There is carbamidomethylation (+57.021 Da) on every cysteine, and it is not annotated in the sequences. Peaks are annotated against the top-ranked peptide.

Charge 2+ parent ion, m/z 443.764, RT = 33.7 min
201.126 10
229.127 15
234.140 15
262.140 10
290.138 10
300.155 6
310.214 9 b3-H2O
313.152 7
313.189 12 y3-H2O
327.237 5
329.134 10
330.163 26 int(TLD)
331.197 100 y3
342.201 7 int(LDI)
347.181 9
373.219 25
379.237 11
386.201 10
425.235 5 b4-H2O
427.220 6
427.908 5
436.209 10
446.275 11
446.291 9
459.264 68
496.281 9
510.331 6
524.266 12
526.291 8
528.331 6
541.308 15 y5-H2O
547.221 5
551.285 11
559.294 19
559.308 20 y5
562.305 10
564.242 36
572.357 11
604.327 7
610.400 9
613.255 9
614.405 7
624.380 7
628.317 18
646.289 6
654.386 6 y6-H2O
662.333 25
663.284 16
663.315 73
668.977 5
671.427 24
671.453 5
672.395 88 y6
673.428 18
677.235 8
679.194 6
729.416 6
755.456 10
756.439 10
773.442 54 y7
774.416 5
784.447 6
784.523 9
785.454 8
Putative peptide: LTLDIPSK (prob. 95%)
Modifications: none
Chemical formula: C40H71N9O13
Calculated monoisotopic mass: 885.5171 Da
Share of listed intensity explained: 34%
Measured neutral mass: 885.513 Da
Residues the ladder does not order: D4-I5, P6-K8

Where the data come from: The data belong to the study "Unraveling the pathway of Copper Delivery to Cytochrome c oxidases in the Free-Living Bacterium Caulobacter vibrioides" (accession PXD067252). The sample was sourced from Caulobacter vibrioides NA1000. Digestion was done with trypsin. Instrument for these spectra: timsTOF Pro.